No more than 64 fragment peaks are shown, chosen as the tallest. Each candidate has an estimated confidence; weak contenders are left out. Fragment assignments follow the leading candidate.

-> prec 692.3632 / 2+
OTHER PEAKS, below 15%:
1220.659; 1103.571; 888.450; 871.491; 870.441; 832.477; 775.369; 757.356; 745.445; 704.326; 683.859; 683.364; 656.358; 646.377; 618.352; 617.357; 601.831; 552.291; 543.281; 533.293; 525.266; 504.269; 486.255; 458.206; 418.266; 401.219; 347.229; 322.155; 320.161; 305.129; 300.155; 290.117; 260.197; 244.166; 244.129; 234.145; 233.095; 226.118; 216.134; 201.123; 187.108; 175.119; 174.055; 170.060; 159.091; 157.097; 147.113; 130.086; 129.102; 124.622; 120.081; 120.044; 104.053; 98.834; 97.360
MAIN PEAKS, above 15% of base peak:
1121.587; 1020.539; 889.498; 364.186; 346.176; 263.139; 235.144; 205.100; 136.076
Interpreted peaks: {"Imm-M": 104.05, "y1-H2O+": 129.10, "y1-NH3+": 130.09, "Imm-Y": 136.08, "y1+": 147.11, "internal SV": 187.11, "internal VT": 201.12, "internal TM-CO": 205.10, "y2-H2O+": 216.13, "internal GSV-H2O": 226.12, "internal TM": 233.10, "y2+": 234.15, "a2+": 235.14, "internal GSV": 244.13, "b2+": 263.14, "internal TMG": 290.12, "internal LDA": 300.16, "b3-H2O+": 346.18, "y3+": 347.23, "b3+": 364.19, "y4+": 418.27, "y5+": 533.29, "y11-H2O++": 552.29, "y12-H2O++": 601.83, "y6+": 646.38, "parent-H2O++": 683.36, "y7+": 745.45, "y8+": 832.48, "y9-H2O+": 871.49, "y9+": 889.50, "y10+": 1020.54, "y11-H2O+": 1103.57, "y11+": 1121.59, "y12+": 1220.66}
First choice: YVTMGSVLDAISK (prob. 99%)
Mods: none
Formula: C61H102N14O20S
Calculated monoisotopic mass: 1382.7116 Da
Error: +0.2 ppm
Explained intensity: 85%
Backbone bonds with an ion: 12 of 12
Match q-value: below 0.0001
Protein: DNA-binding protein (Pden_2263, A1B4B1)
Organism: Paracoccus denitrificans

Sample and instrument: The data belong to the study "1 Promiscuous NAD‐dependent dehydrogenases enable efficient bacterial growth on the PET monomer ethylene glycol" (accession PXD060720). The sample is from Paracoccus denitrificans SD1. Recorded for this sample: material: cells. Proteins were digested with trypsin. MS2 spectra: HCD, acquired on Orbitrap Exploris 480.